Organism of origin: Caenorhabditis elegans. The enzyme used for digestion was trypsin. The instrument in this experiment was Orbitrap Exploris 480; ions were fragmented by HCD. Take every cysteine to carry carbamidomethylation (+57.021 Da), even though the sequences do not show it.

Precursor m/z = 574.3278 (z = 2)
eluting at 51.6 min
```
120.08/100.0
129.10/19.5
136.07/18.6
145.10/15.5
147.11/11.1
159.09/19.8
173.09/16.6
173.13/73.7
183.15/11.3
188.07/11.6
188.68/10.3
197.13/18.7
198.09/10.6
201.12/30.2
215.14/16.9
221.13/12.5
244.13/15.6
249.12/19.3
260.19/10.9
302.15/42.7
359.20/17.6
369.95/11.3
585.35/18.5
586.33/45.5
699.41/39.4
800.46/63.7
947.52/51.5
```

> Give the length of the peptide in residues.
10 residues long.

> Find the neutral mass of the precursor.
1146.641 Da; that is (m/z − 1.00728) times 2.

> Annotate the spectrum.
120.08	Imm-F
173.13	a2
197.13	int. TL-H2O
201.12	b2
215.14	int. TL
221.13	int. FT-CO
249.12	int. FT
359.20	y3
586.33	y5
699.41	y6
800.46	y7
947.52	y8

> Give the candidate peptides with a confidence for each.
SLFTLNLPSR
Estimated probability: 0.99
Alternatives: nothing close

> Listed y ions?
y3, y5, y6, y7 and y8.

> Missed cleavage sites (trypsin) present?
The peptide contains none.

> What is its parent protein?
PH domain-containing protein (CELE_F22G12.5, A0A0K3AR51), residues 1569 to 1578.